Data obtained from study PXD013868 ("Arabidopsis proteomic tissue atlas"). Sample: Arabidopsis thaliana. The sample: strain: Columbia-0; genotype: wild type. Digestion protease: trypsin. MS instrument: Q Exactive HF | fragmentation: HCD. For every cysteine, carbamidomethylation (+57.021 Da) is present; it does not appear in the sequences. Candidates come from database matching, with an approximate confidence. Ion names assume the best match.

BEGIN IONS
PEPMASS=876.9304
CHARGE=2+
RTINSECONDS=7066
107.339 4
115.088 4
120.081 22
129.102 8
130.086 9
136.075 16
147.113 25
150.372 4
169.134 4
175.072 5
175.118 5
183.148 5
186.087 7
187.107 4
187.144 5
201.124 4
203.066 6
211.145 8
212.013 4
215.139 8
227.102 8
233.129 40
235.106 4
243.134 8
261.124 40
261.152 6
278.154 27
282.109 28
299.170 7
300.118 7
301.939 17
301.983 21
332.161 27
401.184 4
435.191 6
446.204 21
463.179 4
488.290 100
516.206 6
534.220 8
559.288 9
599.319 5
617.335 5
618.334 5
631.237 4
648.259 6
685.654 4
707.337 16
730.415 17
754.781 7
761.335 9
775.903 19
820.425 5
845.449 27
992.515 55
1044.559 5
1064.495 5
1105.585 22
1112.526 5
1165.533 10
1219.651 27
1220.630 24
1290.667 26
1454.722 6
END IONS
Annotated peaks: 147.113 -> y1 +K, 278.154 -> y2 +M, 488.290 -> y4 +PL, 617.335 -> y5 +E, 730.415 -> y6 +L, 845.449 -> y7 +D, 992.515 -> y8 +F, 1105.585 -> y9 +L, 1219.651 -> y10 +N, 1290.667 -> y11 +A, 775.903 -> y13++ +PY, 203.066 -> b2 +DS, 300.118 -> b3 +P, 463.179 -> b4 +Y, 534.220 -> b5 +A, 648.259 -> b6 +N, 761.335 -> b7 +L, 129.102 -> y1-H2O, 130.086 -> y1-NH3, 261.124 -> y2-NH3, 599.319 -> y5-H2O, 282.109 -> b3-H2O, 516.206 -> b5-H2O, 631.237 -> b6-NH3, 175.072 -> a2, 435.191 -> a4, 183.148 -> int(PL-CO), 186.087 -> int(AN), 211.145 -> int(PL), 215.139 -> int(LE-CO), 227.102 -> int(EP), 235.106 -> int(YA), 243.134 -> int(LE), 299.170 -> int(ANL), 332.161 -> int(PYA), 446.204 -> int(PYAN), 559.288 -> int(PYANL), 120.081 -> imm(F), 136.075 -> imm(Y)
Best hit: DSPYANLFDLEPLMK - 0.99
Formula: C80H121N17O25S | Calculated mass: 1751.8440 Da | Share of listed intensity explained: 75% | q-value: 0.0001 | Observed mass: 1751.846 Da | Order not fixed by the main ion series: D1-S2, P12-L13